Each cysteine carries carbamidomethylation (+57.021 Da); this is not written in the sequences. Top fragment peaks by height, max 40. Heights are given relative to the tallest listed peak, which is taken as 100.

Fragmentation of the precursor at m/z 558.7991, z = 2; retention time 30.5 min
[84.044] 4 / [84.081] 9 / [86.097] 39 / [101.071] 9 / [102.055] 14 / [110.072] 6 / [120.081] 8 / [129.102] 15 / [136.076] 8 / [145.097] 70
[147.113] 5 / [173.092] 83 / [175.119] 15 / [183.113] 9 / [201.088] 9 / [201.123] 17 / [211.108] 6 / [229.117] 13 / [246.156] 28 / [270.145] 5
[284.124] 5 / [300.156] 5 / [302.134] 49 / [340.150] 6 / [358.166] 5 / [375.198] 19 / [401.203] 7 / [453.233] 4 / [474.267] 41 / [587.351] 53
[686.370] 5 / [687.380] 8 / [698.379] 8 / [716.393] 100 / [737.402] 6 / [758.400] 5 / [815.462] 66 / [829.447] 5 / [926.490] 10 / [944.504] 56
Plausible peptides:
1. TAEVEIVEAR - very high
PTMs: none
Theoretical neutral mass: 1115.5823 Da
Precursor error: +1.2 ppm
Bonds covered: 8 of 9
From protein: Uncharacterized protein (SMACR_05320, A0A8S8ZZW7)
Order not shown by the fragments: T1-A2
Annotation:
84.04  E-H2O immonium
86.10  L/I immonium
102.06  E immonium
145.10  a2
173.09  b2
175.12  y1
201.09  internal AE
201.12  internal EV-CO
211.11  internal EV-H2O
229.12  internal EV
246.16  y2
284.12  b3-H2O
300.16  internal AEV
302.13  b3
375.20  y3
401.20  b4
474.27  y4
587.35  y5
698.38  y6-H2O
716.39  y6
815.46  y7
926.49  y8-H2O
944.50  y8

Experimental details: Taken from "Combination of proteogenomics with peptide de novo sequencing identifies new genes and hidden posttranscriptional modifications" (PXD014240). Source organism: Sordaria macrospora. Sample details: strain: R19027 (wild type); genotype: wild type; genome: PRJNA391581; material: mycelium; time: 7 days; medium: BMM liquid medium; method: trypsin digestion, pH 8. Digestion was done with trypsin.